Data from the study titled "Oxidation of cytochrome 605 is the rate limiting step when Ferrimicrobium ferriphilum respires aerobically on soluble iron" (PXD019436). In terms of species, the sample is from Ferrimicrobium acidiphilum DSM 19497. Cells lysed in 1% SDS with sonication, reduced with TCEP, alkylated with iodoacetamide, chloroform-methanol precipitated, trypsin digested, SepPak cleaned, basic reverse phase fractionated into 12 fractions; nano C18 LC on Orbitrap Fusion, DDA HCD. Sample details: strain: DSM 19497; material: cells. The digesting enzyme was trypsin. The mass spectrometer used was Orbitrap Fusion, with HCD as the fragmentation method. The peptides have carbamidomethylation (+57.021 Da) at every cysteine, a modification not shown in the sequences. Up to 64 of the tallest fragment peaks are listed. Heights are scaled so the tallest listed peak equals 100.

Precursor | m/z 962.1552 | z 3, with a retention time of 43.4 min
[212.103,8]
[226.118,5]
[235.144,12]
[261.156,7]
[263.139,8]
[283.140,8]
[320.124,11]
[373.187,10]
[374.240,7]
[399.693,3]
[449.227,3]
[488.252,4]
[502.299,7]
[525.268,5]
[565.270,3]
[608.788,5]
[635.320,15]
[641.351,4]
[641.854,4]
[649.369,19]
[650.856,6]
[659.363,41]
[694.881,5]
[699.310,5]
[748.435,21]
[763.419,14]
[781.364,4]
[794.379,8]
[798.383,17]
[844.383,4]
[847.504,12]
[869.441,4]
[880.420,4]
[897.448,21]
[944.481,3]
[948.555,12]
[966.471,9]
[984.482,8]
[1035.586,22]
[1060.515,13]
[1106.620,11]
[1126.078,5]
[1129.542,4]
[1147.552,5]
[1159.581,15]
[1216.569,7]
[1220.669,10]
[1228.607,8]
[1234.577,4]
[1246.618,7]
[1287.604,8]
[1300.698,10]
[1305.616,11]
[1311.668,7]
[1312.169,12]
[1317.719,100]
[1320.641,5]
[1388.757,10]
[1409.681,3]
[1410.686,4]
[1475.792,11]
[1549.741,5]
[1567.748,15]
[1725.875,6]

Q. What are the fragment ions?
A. y2 +NK = 261.156, y3 +L = 374.240, y4 +Q = 502.299, y5 +F = 649.369, y6 +V = 748.435, y7 +V = 847.504, y8 +T = 948.555, y9 +S = 1035.586, y10 +A = 1106.620, y11 +N = 1220.669, y12 +P = 1317.719, y12^2+ = 659.363, y13 +A = 1388.757, y13^2+ = 694.881, y14 +S = 1475.792, y16 +SY = 1725.875, y25^2+ = 1311.668, b2 +YV = 263.139, b5 +PGA = 488.252, b6 +F = 635.320, b10 = 1060.515, b11 +V = 1159.581, b12 +S = 1246.618, b13 +Y = 1409.681, b15 +SA = 1567.748, y12-NH3 = 1300.698, y12-NH3^2+ = 650.856, b12-H2O = 1228.607, b15-H2O = 1549.741, a2 = 235.144, internal PN = 212.103, internal PGA = 226.118, internal APN = 283.140, internal PGAF = 373.187, internal PDNVV = 525.268, y25^2+ isotope = 1312.169, b13 isotope = 1410.686

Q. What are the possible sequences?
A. {"YVPGAFPDNVVSYSAPNASTVVFQLNK": "near certain"}

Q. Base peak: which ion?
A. Assignment for m/z 1317.719: y12, i.e. the last 12 residues (PNASTVVFQLNK), charge 1+.

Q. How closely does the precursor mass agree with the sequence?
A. The calculated m/z equals 962.1554; accordingly, the error equals -0.2 ppm.

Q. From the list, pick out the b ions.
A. b2, b5, b6, b10, b11, b12, b13 and b15.